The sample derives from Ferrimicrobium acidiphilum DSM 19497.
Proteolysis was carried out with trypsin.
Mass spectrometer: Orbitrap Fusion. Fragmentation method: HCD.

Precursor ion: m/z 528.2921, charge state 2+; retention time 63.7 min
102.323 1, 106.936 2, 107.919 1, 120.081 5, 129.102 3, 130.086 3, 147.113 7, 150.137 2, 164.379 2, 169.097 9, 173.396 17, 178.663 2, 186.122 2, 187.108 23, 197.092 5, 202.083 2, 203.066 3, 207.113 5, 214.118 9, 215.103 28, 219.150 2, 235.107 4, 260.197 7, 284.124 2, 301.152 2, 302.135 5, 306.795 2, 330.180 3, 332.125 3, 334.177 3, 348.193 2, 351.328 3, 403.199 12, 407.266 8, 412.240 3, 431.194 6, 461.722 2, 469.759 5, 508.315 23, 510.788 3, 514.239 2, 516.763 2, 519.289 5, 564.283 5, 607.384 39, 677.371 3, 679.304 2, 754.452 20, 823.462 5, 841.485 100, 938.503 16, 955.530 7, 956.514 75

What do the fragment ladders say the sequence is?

For precursor m/z 528.2921 and charge 2+: neutral mass 1054.570 Da.

y ions read from the C-terminal end; the starting point is water plus a proton (19.018):
y1 147.113: +128.095 = K
y2 260.197: +113.084 = L/I
y3 407.266: +147.069 = F
y4 508.315: +101.049 = T
y5 607.384: +99.069 = V
y6 754.452: +147.068 = F
y7 841.485: +87.033 = S
y8 956.514: +115.029 = possibly D
From the last y ion to the intact peptide (MH+): 99.06 = V

b fragments, read from the N-terminus, starting with one proton (1.007):
b2 215.103: +214.096 = possibly D + V
b3 302.135: +87.032 = S

Putting the steps together: V[gap 115.029]SFVTFLK. This is not a full sequence. L stands for leucine or isoleucine, which have the same mass.

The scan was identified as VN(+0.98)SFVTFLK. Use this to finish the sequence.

Gap 115.029 -> N(+0.98) (115.027)
Peptide mass: 1054.570 Da (calculated).

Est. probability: 0.95
Marked peaks: [(120.081, "F immonium"), (129.102, "y1-H2O"), (130.086, "y1-NH3"), (147.113, "y1"), (187.108, "a2"), (197.092, "b2-H2O"), (203.066, "internal N(+0.98)S"), (207.113, "internal SF-CO"), (215.103, "b2"), (235.107, "internal SF"), (260.197, "y2"), (284.124, "b3-H2O"), (302.135, "b3"), (330.180, "internal FVT-H2O"), (334.177, "internal SFV"), (348.193, "internal FVT"), (407.266, "y3"), (412.240, "y7-H2O++"), (431.194, "b4-H2O"), (469.759, "y8-H2O++"), (508.315, "y4"), (519.289, "prec-H2O++"), (607.384, "y5"), (754.452, "y6"), (841.485, "y7"), (938.503, "y8-H2O"), (956.514, "y8")]